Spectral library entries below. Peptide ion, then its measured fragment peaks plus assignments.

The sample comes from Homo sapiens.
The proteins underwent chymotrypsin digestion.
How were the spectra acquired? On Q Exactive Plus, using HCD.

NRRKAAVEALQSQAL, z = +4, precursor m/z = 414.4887
101.071 242 imm Q
102.055 54 imm E
105.066 75
110.071 69
120.081 68
129.066 49
129.102 150
130.050 30
132.102 391 y_1
136.075 58
157.061 34
157.133 38
171.076 27
181.060 44
182.080 47
198.087 90 internal-QS-H2O
199.070 43
203.138 102 y_2
205.097 28
216.098 140 internal-QS
229.155 46
240.134 34
256.835 50
270.108 27
287.134 45 internal-SQA
309.118 61
326.145 32 internal-QSQ-H2O
327.129 65
344.155 33 internal-QSQ
361.223 35
384.749 26
386.242 37
387.575 36
398.166 39
398.750 34 b_7++
436.251 47
436.580 47
441.923 28
442.254 41 b_12+++
446.235 26
449.271 38
463.269 311 b_8++
476.278 27
484.790 351
489.780 40 b_9-H2O++
490.277 47 b_9-NH3++
498.787 999 b_9++
505.769 47
508.614 47 b_14+++
528.277 28 y_5-H2O
541.331 203
544.296 67
546.820 31 b_10-NH3++
553.312 39
555.329 719 b_10++
563.844 111
605.362 44
610.845 31 b_11-NH3++
619.359 348 b_11++
648.876 27
653.870 173 b_12-H2O++
662.874 89 b_12++
671.391 38
726.901 73 b_13++
Probability: 0.99